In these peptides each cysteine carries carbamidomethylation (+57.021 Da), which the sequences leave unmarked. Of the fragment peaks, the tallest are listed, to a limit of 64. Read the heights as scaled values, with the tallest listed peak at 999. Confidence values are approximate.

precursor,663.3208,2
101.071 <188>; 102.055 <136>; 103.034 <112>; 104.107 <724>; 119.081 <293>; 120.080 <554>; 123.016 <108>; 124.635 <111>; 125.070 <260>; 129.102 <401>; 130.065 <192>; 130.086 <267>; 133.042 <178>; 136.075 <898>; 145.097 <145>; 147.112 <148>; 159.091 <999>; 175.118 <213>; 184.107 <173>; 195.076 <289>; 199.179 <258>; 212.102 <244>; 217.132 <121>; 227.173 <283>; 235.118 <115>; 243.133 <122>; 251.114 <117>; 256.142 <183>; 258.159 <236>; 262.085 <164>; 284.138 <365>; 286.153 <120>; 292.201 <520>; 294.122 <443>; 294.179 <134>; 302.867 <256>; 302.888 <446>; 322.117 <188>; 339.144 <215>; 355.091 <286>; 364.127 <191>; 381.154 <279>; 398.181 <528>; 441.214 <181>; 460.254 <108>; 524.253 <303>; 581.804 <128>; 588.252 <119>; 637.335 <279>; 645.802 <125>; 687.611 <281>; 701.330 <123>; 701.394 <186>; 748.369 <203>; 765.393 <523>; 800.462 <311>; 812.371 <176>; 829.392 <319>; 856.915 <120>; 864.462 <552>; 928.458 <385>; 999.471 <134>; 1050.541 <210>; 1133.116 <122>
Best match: NPWVQIM[Oxidation]M[Oxidation]FK 0.99
Modifications: oxidation on M7 and oxidation on M8; Formula: C61H92N14O15S2; Bonds covered: 8 of 9; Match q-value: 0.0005; Protein: Small ribosomal subunit protein mS25 (Mrps25, Q9D125); Position in protein: 59-68; Organism: Mus musculus; Measured neutral mass: 1324.627 Da; Stretches of unproven order: N1-P2
Marked peaks: 147.112 is y1, 294.179 is y2, 441.214 is y3, 588.252 is y4, 701.330 is y5, 829.392 is y6, 928.458 is y7, 212.102 is b2, 398.181 is b3, 129.102 is y1-H2O, 130.086 is y1-NH3, 524.253 is y4-CH4SO, 637.335 is y5-CH4SO, 765.393 is y6-CH4SO, 812.371 is y6-NH3, 864.462 is y7-CH4SO, 1050.541 is y8-CH4SO, 195.076 is b2-NH3, 381.154 is b3-NH3, 184.107 is a2, 101.071 is Q immonium, 120.080 is F immonium, 159.091 is W immonium

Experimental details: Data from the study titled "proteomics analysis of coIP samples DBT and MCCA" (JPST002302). The specimen is from Mus musculus. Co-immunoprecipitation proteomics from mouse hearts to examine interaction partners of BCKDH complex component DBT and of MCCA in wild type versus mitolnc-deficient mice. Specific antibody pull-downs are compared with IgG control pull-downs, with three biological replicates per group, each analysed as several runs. Experimental condition: genotype: wild type; treatment: anti-DBT antibody pull-down. Digested with trypsin. Mass spectrometer: Q Exactive. Fragmentation method: HCD.